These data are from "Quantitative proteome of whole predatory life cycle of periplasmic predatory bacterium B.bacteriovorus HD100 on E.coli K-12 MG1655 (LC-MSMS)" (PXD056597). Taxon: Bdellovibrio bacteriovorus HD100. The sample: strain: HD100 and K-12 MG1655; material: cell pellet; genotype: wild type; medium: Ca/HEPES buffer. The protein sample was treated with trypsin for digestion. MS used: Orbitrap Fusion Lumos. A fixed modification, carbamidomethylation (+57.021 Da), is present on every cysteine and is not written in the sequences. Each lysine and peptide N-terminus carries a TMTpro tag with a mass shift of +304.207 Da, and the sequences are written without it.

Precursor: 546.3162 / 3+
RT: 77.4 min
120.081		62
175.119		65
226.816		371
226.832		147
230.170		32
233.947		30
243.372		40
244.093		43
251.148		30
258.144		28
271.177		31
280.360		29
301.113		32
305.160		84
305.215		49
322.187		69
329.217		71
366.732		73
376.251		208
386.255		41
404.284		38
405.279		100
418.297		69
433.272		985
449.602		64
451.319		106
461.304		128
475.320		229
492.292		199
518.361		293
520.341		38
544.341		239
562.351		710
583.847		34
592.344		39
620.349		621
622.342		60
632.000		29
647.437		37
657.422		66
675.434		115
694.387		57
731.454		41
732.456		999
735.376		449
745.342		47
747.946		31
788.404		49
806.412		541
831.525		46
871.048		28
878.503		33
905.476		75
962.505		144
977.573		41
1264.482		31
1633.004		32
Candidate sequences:
1. AVSIGVADGAGIFR (confident)
Modifications: only the fixed ones
Calculated monoisotopic mass: 1635.9269 Da
Mass error: -0.1 ppm
Explained intensity: 62%
Cleavages seen: 11 of 13
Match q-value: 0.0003
From protein: Uncharacterized protein (Bd0551, Q6MQC4)
Position in protein: 552-565
Ion assignments:
120.081 → imm F
175.119 → y1
244.093 → internal-ADG
258.144 → internal-SIG
301.113 → internal-DGAG
305.160 → y2-NH3
305.215 → cleaved tag
322.187 → y2
376.251 → b1
475.320 → b2
492.292 → y4
544.341 → b3-H2O
562.351 → b3
620.349 → y6
622.342 → y13-H2O²⁺
647.437 → a4
657.422 → b4-H2O
675.434 → b4
732.456 → b5
735.376 → y7
788.404 → y8-H2O
806.412 → y8
831.525 → b6
905.476 → y9
962.505 → y10